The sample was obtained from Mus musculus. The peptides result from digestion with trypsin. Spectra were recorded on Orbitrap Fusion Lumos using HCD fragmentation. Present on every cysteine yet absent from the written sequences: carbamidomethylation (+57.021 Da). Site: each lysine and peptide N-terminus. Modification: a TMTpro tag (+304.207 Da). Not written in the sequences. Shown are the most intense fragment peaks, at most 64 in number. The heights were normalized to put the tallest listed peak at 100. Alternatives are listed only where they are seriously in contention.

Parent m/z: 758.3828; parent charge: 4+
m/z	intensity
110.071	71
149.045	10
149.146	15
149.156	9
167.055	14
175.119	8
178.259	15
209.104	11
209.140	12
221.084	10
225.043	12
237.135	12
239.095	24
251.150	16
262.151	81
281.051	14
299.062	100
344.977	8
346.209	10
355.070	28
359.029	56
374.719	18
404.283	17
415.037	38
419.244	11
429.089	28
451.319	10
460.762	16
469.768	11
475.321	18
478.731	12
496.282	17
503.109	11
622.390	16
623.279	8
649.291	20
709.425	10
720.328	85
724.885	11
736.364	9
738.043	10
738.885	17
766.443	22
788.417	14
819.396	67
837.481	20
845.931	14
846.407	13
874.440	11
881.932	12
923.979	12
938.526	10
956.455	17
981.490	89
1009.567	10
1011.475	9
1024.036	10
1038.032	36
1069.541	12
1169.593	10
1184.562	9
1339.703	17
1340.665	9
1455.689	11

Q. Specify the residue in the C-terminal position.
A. R (arginine).

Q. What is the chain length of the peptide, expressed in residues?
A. 27 residues.

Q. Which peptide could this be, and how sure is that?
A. VAFSGATACVAHVDGVDLHVANTGDSR
Confidence: confident, 99%

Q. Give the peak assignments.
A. 981.49 (b17^2+); 720.33 (y7); 262.15 (y2); 110.07 (imm H); 819.40 (y8); 1038.03 (b18^2+); 766.44 (b5); 649.29 (y6); 837.48 (b6); 475.32 (b2); 1339.70 (b11); 738.89 (b12^2+); 404.28 (b1); 956.46 (y9); 251.15 (internal LH); 622.39 (b3); 845.93 (b14^2+); 788.42 (b13^2+); 846.41 (y16^2+); 923.98 (b16^2+); 881.93 (y17^2+); 237.14 (internal HV); 478.73 (y9^2+); 209.14 (internal HV-28); 1069.54 (y10); 874.44 (b15^2+); 1455.69 (y14); 209.10 (internal AH); 1009.57 (b8); 738.04 (b19^3+); 709.43 (b4); 1169.59 (b9); 938.53 (b7); 1340.67 (y13); 1011.48 (y19^2+); 1184.56 (y11); 175.12 (y1)

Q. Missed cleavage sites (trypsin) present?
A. No.